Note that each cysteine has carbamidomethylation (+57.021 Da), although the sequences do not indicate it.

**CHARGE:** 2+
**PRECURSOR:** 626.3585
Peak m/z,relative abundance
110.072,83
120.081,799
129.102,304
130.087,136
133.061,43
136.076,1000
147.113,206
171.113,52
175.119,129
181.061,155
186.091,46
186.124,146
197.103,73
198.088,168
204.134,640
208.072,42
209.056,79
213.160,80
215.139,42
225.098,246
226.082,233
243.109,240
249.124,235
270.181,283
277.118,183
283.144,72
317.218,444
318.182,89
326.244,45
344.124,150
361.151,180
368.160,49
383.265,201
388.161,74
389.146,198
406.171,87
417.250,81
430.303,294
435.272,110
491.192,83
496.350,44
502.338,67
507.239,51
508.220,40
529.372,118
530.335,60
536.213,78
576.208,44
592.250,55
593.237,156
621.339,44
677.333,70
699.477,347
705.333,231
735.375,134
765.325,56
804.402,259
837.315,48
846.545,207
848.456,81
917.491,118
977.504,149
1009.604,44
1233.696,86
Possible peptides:
1) QNYFGLVLLGK [0.99]
Elemental formula: C60H94N14O15
Calculated monoisotopic mass: 1250.7023 Da
Mass error: +0.1 ppm
Measured neutral mass: 1250.702 Da
Order not fixed by the main ion series: Q1-N2, G5-L6
Fragment ions:
120.081,Imm-F
129.102,y1-H2O
130.087,y1-NH3
136.076,Imm-Y
147.113,y1
171.113,GL internal
186.124,y2-H2O
204.134,y2
213.160,LV internal
225.098,b2-H2O
226.082,b2-NH3
243.109,b2
270.181,GLV internal
317.218,y3
318.182,FGL internal
326.244,LVL internal
368.160,YFG internal
383.265,GLVL internal
388.161,b3-H2O
389.146,b3-NH3
406.171,b3
417.250,FGLV internal
430.303,y4
529.372,y5
536.213,b4-NH3
592.250,b5-H2O
593.237,b5-NH3
699.477,y7
705.333,b6-H2O
804.402,b7-H2O
846.545,y8
917.491,b8-H2O
1009.604,y9

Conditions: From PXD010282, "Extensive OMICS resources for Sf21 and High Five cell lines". Species in the dataset: Spodoptera frugiperda and Trichoplusia ni. Conditions of this sample: strain: Sf21; material: cells; extract: tryptic peptides, high pH reversed-phase prefractionated; method: MaxQuant Andromeda peak list, HCD FTMS. The enzyme used for digestion was trypsin. Fragment peaks have been charge-reduced to 1+ wherever their charge could be determined.